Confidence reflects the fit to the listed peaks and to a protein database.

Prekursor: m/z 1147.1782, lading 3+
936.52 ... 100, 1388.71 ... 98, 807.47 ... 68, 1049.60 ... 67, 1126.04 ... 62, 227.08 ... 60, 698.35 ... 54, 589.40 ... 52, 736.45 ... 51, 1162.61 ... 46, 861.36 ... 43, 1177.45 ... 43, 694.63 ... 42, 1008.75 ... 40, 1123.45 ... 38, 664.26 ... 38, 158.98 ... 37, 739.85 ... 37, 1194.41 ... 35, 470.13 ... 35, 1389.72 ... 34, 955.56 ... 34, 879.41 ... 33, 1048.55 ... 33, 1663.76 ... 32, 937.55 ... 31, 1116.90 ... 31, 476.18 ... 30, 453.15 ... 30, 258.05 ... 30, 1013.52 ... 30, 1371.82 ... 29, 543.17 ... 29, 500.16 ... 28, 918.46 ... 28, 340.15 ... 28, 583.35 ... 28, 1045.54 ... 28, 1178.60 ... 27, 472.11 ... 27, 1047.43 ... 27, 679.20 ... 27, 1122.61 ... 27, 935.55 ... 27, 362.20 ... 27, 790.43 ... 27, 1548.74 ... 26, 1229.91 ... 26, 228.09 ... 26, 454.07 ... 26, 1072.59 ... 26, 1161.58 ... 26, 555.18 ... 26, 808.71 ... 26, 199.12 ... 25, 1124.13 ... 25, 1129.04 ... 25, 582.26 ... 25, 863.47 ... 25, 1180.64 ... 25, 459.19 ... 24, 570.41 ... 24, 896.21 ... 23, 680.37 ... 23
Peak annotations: 362.20 = y3, 476.18 = y4, 589.40 = y5, 736.45 = y6, 807.47 = y7, 936.52 = y8, 1049.60 = y9, 1162.61 = y10, 1548.74 = y13, 1123.45 = y19²⁺, 664.26 = b6, 879.41 = b8, 1194.41 = b10, 459.19 = y4-NH3, 790.43 = y7-NH3, 918.46 = y8-H2O, 1371.82 = y12-NH3, 861.36 = b8-H2O, 1047.43 = b9-H2O, 1177.45 = b10-NH3, 1388.71 = y12 or y23²⁺, 1663.76 = y14 or b14, 158.98 = immonium W, 937.55 = y8 M+1, 1178.60 = b10-NH3 M+1
Rank 1: GFTD[Carbamidomethyl]ADNTWEPEENLDC[Carbamidomethyl]PELIEAFLNSQK
Certainty: very low
Other contenders: GFTDAD[Carbamidomethyl]NTWEPEENLDC[Carbamidomethyl]PELIEAFLNSQK (very low); [Carbamidomethyl]-GFTDADNTWEPEENLDC[Carbamidomethyl]PELIEAFLNSQK (very low)
Measured neutral mass: 3438.513 Da

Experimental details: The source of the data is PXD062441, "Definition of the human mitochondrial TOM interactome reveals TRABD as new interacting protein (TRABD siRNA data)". The specimen is from Homo sapiens. Recorded for this sample: strain: HEK293 Flp-In T-REx; material: whole cell lysate; medium: SILAC DMEM high glucose with 10% dialyzed FBS; time: 72 h after siRNA transfection; silac mix: TRABD siRNA versus non-targeting siRNA. The digesting enzyme was trypsin. Acquired on Orbitrap Ascend with HCD. Expect fragment mass errors of up to 0.5 m/z.